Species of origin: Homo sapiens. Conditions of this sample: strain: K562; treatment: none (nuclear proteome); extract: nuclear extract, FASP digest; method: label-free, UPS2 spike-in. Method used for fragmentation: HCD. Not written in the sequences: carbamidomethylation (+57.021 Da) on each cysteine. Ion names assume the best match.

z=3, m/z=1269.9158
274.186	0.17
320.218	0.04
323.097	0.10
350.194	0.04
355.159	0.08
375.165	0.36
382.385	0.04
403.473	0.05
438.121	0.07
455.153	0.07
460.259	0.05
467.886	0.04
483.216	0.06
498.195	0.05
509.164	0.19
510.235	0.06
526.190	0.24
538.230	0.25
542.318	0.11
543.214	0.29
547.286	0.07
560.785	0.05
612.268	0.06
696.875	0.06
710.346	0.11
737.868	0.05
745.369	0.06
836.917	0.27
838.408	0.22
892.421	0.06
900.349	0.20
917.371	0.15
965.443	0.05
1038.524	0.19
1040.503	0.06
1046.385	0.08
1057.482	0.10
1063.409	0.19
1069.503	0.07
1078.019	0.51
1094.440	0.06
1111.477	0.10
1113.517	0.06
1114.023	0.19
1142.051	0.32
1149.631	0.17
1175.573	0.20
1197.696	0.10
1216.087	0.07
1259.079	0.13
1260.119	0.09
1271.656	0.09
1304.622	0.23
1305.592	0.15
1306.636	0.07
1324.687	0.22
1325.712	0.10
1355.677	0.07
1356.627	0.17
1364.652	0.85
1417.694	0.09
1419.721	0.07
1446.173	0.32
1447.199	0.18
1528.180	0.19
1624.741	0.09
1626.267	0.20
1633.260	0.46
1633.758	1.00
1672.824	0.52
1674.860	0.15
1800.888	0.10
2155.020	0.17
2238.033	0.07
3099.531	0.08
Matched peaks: 274.186 -> y2+ +VR, 460.259 -> y4+ +GE, 547.286 -> y5+ +S, 710.346 -> y6+ +Y, 838.408 -> y7+ +Q, 1038.524 -> y9+ +SI, 1175.573 -> y10+ +H, 1304.622 -> y11+ +E, 1417.694 -> y12+ +L, 1672.824 -> y15+ +PSA, 836.917 -> y15++, 1800.888 -> y16+ +Q, 2155.020 -> y19+ +PEQ, 1078.019 -> y19++, 1142.051 -> y21++ +GA, 1364.652 -> y25++, 1446.173 -> y26++ +Y, 1633.260 -> y29++ +PNY, 543.214 -> b6+, 917.371 -> b9+ +PNY, 892.421 -> y16-NH3++, 1069.503 -> y19-NH3++, 1624.741 -> y29-NH3++, 455.153 -> b5-NH3+, 526.190 -> b6-NH3+, 900.349 -> b9-NH3+, 1063.409 -> b10-NH3+, 355.159 -> int. PEQ, 375.165 -> int. PNY, 483.216 -> int. PEQQ, 538.230 -> int. PNYY, 1633.758 -> y29++ M+1
Assignment: DNQGGAPNYYPNSFGAPEQQPSALEHSIQYSGEVR, 0.99
Modified residues: none | Backbone bonds with an ion: 16 of 34 | From protein: Catalase (CAT, P04040) | Residues: 396-430 | Precursor neutral mass: 3806.726 Da | Residues the ladder does not order: D1-A6, P7-Y9, P11-F14, G15-A16, P17-Q19, P21-A23, S27-I28, G32-E33, V34-R35